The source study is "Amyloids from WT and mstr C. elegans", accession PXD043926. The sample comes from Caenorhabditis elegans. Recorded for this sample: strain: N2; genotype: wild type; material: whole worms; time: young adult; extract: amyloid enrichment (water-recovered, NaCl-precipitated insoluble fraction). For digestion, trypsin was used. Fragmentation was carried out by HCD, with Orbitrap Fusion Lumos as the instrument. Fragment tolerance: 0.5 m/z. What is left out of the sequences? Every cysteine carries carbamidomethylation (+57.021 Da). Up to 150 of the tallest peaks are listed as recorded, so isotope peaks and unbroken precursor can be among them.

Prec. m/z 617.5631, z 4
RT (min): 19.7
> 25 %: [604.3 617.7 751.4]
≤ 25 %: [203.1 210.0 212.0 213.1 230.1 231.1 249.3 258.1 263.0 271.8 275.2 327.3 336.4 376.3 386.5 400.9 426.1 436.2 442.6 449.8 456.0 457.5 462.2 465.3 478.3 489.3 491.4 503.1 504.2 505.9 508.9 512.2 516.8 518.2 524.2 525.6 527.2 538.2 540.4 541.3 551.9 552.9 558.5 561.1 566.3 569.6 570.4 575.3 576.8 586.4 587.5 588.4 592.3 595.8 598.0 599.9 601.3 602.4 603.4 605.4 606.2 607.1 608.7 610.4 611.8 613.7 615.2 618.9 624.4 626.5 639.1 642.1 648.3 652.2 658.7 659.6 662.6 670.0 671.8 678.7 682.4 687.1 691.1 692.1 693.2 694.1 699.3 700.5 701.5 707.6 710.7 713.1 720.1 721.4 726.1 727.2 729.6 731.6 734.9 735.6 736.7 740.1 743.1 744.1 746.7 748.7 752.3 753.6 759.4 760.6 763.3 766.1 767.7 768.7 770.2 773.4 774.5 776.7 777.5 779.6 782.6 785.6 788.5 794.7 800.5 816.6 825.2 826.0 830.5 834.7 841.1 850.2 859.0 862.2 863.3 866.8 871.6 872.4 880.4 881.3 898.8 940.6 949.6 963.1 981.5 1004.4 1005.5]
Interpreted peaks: 275.2 (y2 +QK), 376.3 (y3 +T), 489.3 (y4 +L), 604.3 (y5 +D), 751.4 (y6 +F), 880.4 (y7 +E), 981.5 (y8 +T), 770.2 (y14²⁺), 599.9 (y16³⁺ +EE), 949.6 (y17²⁺ +T), 457.5 (b5), 570.4 (b6 +L), 800.5 (b8 +TE), 671.8 (b13²⁺), 700.5 (b14²⁺ +G), 744.1 (b15²⁺ +S), 859.0 (b17²⁺ +TE), 782.6 (b8-H2O), 785.6 (b16-H2O²⁺ or y22³⁺), 605.4 (y5 13C), 752.3 (y6 13C), 881.3 (y7 13C)
Top hit: IGKSALTEEGKNNGSTEFDLTQK 99%
Theoretical neutral mass: 2466.2238 Da
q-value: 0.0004
Source protein: Large ribosomal subunit protein uL3 (rpl-3, P50880)
Location: 287-309
Stretches of unproven order: I1-A5, G10-N13, Q22-K23